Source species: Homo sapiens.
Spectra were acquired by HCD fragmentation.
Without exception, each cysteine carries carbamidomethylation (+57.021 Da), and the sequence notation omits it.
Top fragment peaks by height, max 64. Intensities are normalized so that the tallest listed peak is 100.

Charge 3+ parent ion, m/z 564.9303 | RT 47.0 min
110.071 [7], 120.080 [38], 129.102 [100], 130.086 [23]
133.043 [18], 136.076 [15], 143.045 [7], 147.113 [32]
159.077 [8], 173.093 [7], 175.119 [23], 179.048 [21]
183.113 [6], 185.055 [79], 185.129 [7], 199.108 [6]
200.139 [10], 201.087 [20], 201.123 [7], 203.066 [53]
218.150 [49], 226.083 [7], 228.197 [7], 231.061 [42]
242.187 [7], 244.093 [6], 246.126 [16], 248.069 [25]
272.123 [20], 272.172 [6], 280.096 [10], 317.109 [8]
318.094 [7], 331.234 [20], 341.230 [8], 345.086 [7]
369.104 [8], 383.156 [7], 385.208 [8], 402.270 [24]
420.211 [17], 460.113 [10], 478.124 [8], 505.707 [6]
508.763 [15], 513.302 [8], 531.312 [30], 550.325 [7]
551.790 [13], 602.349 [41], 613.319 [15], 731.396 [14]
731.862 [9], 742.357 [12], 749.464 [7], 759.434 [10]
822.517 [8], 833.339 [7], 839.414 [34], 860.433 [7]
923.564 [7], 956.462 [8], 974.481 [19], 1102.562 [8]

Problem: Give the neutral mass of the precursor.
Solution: In daltons, 1691.769, from (m/z − 1.00728) × 3.

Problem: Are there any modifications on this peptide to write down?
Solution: Modifications to report: none.

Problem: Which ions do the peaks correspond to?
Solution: y1-H2O at 129.102; a2 at 203.066; y2 at 218.150; b2 at 231.061; y6 at 602.349; y1 at 147.113; y5 at 531.312; y4 at 402.270; y1-NH3 at 130.086; int(AEA) at 272.123; y3 at 331.234; y9 at 974.481; immonium C(cam) at 133.043; y7 at 731.396; y10 2+ at 551.790; b4-H2O at 460.113; y2-H2O at 200.139; y13 2+ at 731.862; y5-H2O at 513.302; int(AEAL) at 385.208; y10 at 1102.562; y9-H2O at 956.462; b4 at 478.124; y8 at 860.433; b3 at 318.094; b7 at 833.339; y2-NH3 at 201.123

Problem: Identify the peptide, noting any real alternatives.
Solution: DDSCIKNEEAEALAK
Match probability: 99%